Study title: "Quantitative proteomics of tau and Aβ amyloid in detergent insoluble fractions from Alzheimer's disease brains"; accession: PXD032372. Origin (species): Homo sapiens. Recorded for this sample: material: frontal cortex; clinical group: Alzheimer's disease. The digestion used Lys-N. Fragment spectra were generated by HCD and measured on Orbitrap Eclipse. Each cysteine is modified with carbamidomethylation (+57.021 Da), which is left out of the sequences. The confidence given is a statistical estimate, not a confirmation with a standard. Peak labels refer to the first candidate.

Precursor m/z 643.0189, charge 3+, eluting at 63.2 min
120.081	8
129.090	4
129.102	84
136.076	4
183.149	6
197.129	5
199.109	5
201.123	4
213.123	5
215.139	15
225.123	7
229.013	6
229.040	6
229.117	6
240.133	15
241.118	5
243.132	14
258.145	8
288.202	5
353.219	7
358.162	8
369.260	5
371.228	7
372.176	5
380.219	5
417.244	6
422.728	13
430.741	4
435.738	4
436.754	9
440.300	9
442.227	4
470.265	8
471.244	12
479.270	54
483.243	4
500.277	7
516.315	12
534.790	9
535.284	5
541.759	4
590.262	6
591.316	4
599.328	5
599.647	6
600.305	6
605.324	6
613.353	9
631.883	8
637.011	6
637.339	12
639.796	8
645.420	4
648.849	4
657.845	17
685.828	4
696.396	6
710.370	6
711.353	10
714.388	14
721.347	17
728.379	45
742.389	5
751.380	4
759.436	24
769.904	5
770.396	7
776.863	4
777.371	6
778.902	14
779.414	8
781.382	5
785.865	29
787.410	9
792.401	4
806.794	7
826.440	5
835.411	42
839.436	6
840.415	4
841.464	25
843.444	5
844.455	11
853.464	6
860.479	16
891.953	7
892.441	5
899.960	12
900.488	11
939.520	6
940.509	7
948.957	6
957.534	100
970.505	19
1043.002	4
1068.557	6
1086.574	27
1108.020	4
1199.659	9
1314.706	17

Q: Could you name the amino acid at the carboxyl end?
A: Leucine or isoleucine [L/I].

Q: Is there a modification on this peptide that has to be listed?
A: No modification to report.

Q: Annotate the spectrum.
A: 288.20 (y2 +RI), 417.24 (y3 +E), 516.32 (y4 +V), 759.44 (y6 +DK), 380.22 (y6++), 860.48 (y7 +T), 430.74 (y7++), 957.53 (y8 +P), 479.27 (y8++), 1086.57 (y9 +E), 1199.66 (y10 +I), 657.85 (y11++ +D), 714.39 (y12++ +I), 778.90 (y13++ +E), 258.15 (b2 +KE), 371.23 (b3 +I), 613.35 (b5 +EI), 728.38 (b6 +D), 841.46 (b7 +I), 970.51 (b8 +E), 939.52 (y8-H2O), 940.51 (y8-NH3), 470.27 (y8-H2O++), 1068.56 (y9-H2O), 534.79 (y9-H2O++), 535.28 (y9-NH3++), 769.90 (y13-H2O++), 770.40 (y13-NH3++), 826.44 (y14-H2O++), 240.13 (b2-H2O), 241.12 (b2-NH3), 353.22 (b3-H2O), 483.24 (b4-NH3), 710.37 (b6-H2O), 711.35 (b6-NH3), 637.01 (prec-H2O+++), 637.34 (prec-NH3+++), 199.11 (int. PT), 201.12 (int. ID-CO), 215.14 (int. EI-CO), 225.12 (int. EI-H2O), 229.12 (int. ID), 243.13 (int. EI), 358.16 (int. EID), 372.18 (int. EIE), 442.23 (int. PTDK), 471.24 (int. IEID)

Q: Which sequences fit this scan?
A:
* KEIEIDIEPTDKVERI - 0.99

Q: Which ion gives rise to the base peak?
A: Assignment for m/z 957.534: y8, i.e. the last 8 residues (PTDKVERI), charge 1+.

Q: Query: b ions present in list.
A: b2, b3, b5, b6, b7 and b8.

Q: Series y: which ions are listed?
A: y2, y3, y4, y6, y7, y8, y9, y10, y11, y12 and y13.

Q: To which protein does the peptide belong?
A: Ubiquitin-like protein NEDD8 (NEDD8, Q15843), residues 11 to 26.